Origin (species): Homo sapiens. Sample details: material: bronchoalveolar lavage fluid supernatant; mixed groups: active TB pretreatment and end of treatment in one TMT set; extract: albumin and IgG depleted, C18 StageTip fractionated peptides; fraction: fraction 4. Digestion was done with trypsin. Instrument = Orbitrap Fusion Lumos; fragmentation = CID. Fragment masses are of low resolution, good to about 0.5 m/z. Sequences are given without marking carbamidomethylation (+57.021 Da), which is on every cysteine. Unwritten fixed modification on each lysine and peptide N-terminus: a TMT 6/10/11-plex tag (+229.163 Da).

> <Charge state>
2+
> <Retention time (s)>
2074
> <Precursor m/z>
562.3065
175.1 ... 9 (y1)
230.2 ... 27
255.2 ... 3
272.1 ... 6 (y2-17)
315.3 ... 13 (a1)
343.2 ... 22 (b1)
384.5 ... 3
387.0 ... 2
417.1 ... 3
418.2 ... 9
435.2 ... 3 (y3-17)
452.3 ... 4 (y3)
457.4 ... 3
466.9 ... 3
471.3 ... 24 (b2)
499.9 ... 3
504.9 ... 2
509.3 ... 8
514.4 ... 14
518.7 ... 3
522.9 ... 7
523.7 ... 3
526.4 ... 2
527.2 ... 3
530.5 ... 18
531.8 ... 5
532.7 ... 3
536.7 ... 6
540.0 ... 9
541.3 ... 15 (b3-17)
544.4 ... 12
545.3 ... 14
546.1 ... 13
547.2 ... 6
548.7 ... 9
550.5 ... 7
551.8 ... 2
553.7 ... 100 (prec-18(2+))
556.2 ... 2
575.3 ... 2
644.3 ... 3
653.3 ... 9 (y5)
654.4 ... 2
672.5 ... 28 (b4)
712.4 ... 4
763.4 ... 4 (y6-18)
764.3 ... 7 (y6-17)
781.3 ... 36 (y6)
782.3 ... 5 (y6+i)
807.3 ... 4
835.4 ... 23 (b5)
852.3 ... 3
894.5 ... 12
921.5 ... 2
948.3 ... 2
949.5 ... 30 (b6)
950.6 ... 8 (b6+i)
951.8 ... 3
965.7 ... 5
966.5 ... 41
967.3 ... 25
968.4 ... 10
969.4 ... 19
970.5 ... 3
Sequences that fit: {"IQSNYNR": "probable"}
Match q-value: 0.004